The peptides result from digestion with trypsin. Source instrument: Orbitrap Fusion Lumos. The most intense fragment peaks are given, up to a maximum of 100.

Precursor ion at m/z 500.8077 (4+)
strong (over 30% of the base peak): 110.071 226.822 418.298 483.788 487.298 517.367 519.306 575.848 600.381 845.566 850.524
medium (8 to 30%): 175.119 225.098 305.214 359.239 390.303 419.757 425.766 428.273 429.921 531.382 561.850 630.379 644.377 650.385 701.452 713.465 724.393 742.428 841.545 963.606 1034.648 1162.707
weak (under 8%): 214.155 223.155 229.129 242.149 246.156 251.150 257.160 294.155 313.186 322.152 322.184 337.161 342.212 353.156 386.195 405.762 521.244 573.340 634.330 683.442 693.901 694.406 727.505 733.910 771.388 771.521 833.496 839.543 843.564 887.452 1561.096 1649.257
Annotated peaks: 110.07 imm. H | 175.12 y1 | 214.16 internal LQ-28 | 223.16 internal IH-28 | 225.10 internal SH | 229.13 y2-17 | 242.15 internal LQ | 246.16 y2 | 251.15 internal IH | 305.21 tag ion | 313.19 internal QAI | 322.15 internal PSH | 322.18 internal AIH | 337.16 internal HQA | 342.21 y3-17 | 353.16 internal SHQ | 359.24 y3 | 390.30 a1 | 418.30 b1 | 419.76 b5(2+) | 425.77 y7(2+) | 429.92 b9(3+) | 483.79 b6(2+) | 487.30 y4 | 517.37 b2 | 519.31 b7(2+) | 521.24 internal PSHQA | 573.34 y10-17(2+) | 575.85 b8(2+) | 600.38 y5 | 634.33 internal PSHQAI | 644.38 b9(2+) | 650.39 y11(2+) | 683.44 b4-18 | 693.90 y12(2+) | 694.41 y12(2+) isotope | 701.45 b4 | 713.47 y6 | 733.91 y13-17(2+) | 742.43 y13(2+) | 833.50 y7-17 | 850.52 y7 | 963.61 y8 | 1034.65 y9 | 1162.71 y10
Proposed sequence: [TMTpro]-LVPSHQAIHLLQIAR 0.99
Elemental formula: C85[13C]7H155N25[15N]2O22
Theoretical neutral mass: 1999.2016 Da
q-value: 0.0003